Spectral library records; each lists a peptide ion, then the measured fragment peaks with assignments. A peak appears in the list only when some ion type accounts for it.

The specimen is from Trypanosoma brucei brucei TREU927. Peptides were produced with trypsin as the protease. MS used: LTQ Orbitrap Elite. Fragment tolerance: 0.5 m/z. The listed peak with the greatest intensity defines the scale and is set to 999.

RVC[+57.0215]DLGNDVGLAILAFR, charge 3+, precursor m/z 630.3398
322.18 467 y2+
393.21 453 y3+
394.28 54 y3+ isotope
465.94 73 b8++
506.34 350 y4+
507.41 64 y4+ isotope
515.35 129 b9++
543.73 72 b10++
600.48 345 b11++
619.41 257 y5+
636.05 113 b12++
690.60 257 y6+
691.74 133 y6+ isotope
692.65 463 b13++
749.11 649 b14++
775.62 204 b15-H2O++
784.61 999 b15++
858.11 118 b16++ or y16-H2O++
860.59 195 y8+
861.60 78 y8+ isotope
930.44 104 b8+
931.54 61 b8+ isotope
1086.63 64 b10+
Estimated confidence: very strong, 99%

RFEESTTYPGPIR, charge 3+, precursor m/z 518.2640
270.26 193 y2-H2O+ or y5++
304.17 95 b2+
351.75 111 y6++
402.56 51 y7++
417.41 146 b7-H2O++
426.51 48 b7++
433.27 167 b3+
442.39 53 y4+
498.86 999 b8-H2O++
507.78 432 b8++
539.35 810 y5+
540.38 125 y5+ isotope
803.47 145 y7+
833.47 59 b7-H2O+
851.44 82 b7+
904.61 48 y8+
1014.56 47 b8+
Estimated confidence: very strong, 98%